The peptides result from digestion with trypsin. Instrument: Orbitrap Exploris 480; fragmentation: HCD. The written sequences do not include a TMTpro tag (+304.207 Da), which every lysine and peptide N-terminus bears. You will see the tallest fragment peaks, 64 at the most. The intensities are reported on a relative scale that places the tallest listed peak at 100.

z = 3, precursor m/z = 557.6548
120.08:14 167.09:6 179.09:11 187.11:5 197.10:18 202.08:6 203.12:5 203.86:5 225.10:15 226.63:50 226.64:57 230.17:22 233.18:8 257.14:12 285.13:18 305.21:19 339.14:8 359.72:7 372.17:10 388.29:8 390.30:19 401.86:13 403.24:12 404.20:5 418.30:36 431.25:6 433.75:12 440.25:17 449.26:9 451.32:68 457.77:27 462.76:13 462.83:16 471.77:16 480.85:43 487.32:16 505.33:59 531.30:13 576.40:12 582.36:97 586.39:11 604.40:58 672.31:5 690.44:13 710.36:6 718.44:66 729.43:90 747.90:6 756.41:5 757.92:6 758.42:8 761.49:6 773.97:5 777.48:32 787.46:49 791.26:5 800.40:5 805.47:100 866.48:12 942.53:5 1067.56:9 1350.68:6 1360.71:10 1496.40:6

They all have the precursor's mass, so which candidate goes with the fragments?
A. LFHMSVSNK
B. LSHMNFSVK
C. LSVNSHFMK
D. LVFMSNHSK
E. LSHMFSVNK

Candidate C.

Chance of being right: 0.99
Ions assigned: 805.47 (b(5)), 582.36 (y(2)), 729.43 (y(3)), 451.32 (y(1)), 718.44 (b(4)), 505.33 (b(2)), 604.40 (b(3)), 787.46 (b(5)-H2O), 418.30 (b(1)), 777.48 (a(5)), 305.21 (cleaved tag), 390.30 (a(1)), 197.10 (internal-SH-CO), 285.13 (internal-HF), 471.77 (b(6)²⁺), 487.32 (b(2)-H2O), 225.10 (internal-SH), 120.08 (imm(F)), 690.44 (a(4)), 462.76 (b(6)-H2O²⁺), 433.75 (y(4)²⁺), 866.48 (y(4)), 576.40 (a(3)), 257.14 (internal-HF-CO), 586.39 (b(3)-H2O), 372.17 (internal-SHF), 1067.56 (y(6)), 339.14 (internal-NSH), 202.08 (internal-NS), 187.11 (internal-SV), 942.53 (b(6))